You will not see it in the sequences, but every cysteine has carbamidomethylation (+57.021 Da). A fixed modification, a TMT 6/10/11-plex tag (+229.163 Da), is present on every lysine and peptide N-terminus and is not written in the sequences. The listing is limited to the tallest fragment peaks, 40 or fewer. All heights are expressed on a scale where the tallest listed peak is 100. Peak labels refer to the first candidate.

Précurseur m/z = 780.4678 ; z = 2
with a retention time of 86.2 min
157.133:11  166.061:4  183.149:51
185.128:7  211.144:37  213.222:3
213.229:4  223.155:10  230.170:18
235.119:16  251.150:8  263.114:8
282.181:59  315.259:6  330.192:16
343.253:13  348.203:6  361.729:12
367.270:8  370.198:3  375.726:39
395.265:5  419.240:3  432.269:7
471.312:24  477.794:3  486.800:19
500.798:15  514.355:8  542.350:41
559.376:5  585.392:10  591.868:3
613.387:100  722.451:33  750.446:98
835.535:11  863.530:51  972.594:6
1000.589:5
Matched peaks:
b1: 343.253
b2: 471.312
b3: 542.350
b4: 613.387
b5: 750.446
b6: 863.530
b6++: 432.269
b7: 1000.589
b7++: 500.798
a1: 315.259
a3: 514.355
a4: 585.392
a5: 722.451
a6: 835.535
a7: 972.594
internal IA-CO: 157.133
internal PI-CO: 183.149
internal IA: 185.128
internal PI: 211.144
internal HL-CO: 223.155
internal HP: 235.119
internal HL: 251.150
internal PIA: 282.181
internal LHP: 348.203
internal PIAI: 395.265
internal HPIA: 419.240
tag ion: 230.170
Peptide call: LQAAHLHPIAIF
Match confidence: 99%
Modifications: only the fixed ones | Species: Mus musculus

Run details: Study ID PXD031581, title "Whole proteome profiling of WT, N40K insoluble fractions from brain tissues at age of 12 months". The specimen is from Mus musculus. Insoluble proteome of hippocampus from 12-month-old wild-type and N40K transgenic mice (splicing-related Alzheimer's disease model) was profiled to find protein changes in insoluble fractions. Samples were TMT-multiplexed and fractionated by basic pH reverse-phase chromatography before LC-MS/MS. Conditions of this sample: run type: fraction series; material: hippocampus; time: 12 months of age; extract: RIPA-insoluble fraction (8 M urea, 2% SDS); tmt mix: wild type and N40K transgenic; fraction: 28. The proteins had been digested by trypsin. The spectra come from Q Exactive HF, and fragmentation was by HCD.